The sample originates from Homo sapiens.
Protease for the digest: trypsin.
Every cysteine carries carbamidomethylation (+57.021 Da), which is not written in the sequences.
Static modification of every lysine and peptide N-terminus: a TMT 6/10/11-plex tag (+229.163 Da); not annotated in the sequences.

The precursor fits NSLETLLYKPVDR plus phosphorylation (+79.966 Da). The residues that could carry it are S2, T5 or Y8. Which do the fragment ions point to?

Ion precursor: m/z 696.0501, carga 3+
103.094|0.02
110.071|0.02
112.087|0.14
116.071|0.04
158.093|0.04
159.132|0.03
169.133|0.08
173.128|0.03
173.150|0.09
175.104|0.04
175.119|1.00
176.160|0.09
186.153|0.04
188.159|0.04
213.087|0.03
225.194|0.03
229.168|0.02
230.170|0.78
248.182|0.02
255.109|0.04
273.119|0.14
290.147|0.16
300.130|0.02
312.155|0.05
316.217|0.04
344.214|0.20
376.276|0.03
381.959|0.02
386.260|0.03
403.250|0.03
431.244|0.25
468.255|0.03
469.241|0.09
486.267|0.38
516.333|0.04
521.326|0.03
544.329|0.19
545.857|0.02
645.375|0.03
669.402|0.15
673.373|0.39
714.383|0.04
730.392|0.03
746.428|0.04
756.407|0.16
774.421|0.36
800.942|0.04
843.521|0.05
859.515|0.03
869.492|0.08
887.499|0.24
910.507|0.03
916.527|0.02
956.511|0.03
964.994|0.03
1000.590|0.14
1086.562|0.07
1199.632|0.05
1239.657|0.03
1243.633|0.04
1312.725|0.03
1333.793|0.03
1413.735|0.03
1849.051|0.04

Agreement with b(5) at 774.421, b(6) at 887.499 and b(7) at 1000.590 is found for Y8 but not for T5. The observation of b(2) at 431.244, b(4) at 673.373 and b(5) at 774.421 is consistent with Y8 and inconsistent with S2. site: Y8 | peptide: NSLETLLY[+79.9663]KPVDR.

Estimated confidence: confident
Fragment annotation: y(1) 175.119; y(2) 290.147; y(4) 486.267; y(5) 843.521; y(6) 1086.562; y(7) 1199.632; y(8) 1312.725; b(1) 344.214; b(2) 431.244; b(3) 544.329; b(4) 673.373; b(5) 774.421; b(6) 887.499; b(7) 1000.590; b(8) 1243.633; b(9)++ 800.942; b(12)++ 956.511; y(1)-NH3 158.093; y(2)-NH3 273.119; y(4)-H2O 468.255; y(4)-NH3 469.241; b(5)-H2O 756.407; b(6)-H2O 869.492; a(1) 316.217; a(2) 403.250; a(3) 516.333; a(4) 645.375; a(5) 746.428; a(6) 859.515; int(PVD) 312.155; int(LY[+79.9663]K) 714.383; imm. R-NH3 112.087; intact tag 230.170